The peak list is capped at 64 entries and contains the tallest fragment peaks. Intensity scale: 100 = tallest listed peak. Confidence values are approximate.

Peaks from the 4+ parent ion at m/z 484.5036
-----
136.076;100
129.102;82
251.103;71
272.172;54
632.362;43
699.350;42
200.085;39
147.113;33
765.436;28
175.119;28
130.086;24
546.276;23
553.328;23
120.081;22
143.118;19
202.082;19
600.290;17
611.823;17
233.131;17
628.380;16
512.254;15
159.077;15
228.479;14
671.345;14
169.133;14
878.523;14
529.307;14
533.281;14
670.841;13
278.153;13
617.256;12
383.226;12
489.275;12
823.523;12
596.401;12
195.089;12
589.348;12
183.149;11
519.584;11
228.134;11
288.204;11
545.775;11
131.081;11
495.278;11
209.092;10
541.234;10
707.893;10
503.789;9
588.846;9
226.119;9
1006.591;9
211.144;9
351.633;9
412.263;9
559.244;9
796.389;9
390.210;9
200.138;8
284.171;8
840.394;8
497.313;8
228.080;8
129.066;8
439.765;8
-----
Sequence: DYNKYEEGINIHLAKK
P(correct): 0.90
Lower-ranked matches: nothing close
Mods: none | Formula: C87H135N23O27 | Theoretical neutral mass: 1933.9898 Da | Error: -2.3 ppm | Matched intensity: 31% | Cleavages seen: 4 of 15 | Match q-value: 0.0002 | Neutral mass: 1933.985 Da | Order not fixed by the main ion series: D1-K4, Y5-E7, G8-I9, N10-K15
What each peak is: 129.102 y1-H2O, 130.086 y1-NH3, 136.076 imm. Y, 147.113 y1, 251.103 a2, 412.263 y7++, 497.313 y9++, 553.328 y10-NH3++, 707.893 y12++, 823.523 y7
Probably co-isolated: NSAGQTLSAVQLHVKEPR, 4+, precursor 484.51. Ions: 175.119 y1, 202.082 b2, 272.172 y2, 529.307 y4, 628.380 y5, 765.436 y6, 878.523 y7

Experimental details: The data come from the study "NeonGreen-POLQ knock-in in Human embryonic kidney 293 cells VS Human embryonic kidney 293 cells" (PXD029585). Biological source: Homo sapiens. The sample: strain: HEK-293T; material: nuclear extract; extract: mNeonGreen-Trap immunoprecipitation. Enzyme used for proteolysis: trypsin. The mass spectrometer used was Orbitrap Exploris 480, with HCD as the fragmentation method.